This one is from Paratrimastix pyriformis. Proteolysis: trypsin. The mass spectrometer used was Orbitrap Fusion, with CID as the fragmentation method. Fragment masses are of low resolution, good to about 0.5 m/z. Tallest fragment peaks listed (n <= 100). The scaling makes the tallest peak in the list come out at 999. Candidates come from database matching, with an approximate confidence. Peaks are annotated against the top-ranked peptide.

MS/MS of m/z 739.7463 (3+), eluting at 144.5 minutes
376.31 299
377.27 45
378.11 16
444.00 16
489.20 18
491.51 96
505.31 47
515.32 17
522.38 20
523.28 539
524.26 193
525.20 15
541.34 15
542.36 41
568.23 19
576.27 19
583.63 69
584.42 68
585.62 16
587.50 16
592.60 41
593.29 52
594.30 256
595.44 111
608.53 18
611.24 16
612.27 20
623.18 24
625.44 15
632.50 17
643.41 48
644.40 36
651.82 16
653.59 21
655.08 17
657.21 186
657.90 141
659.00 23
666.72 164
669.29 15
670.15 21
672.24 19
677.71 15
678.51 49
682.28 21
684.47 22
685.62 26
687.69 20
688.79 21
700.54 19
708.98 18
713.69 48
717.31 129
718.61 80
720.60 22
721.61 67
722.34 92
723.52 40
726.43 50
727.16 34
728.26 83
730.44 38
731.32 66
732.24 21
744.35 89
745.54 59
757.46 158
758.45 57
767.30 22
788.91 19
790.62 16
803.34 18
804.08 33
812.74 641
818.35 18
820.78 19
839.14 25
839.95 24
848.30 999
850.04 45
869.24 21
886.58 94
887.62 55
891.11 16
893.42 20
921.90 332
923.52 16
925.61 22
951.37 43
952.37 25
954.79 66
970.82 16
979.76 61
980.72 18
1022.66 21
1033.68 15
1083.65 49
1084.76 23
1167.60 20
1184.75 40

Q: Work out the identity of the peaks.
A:
y1: 376.31
y1 13C: 377.27
y2: 523.28
y2 13C: 524.26
y3: 594.30
y3 13C: 595.44
b4: 643.41
b10^2: 666.72
b11-H2O^2 or b11-NH3^2: 722.34
b5-H2O: 726.43
b5: 744.35
y4: 757.46
y4 13C: 758.45
b12^2: 812.74
b13^2: 848.30
y5: 886.58
y5 13C: 887.62
b14^2: 921.90
b8: 1083.65
b8 13C: 1084.76
b9: 1184.75

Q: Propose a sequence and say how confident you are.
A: [TMT6plex]-AIQTTPIETFEYAFK[TMT6plex] (99%)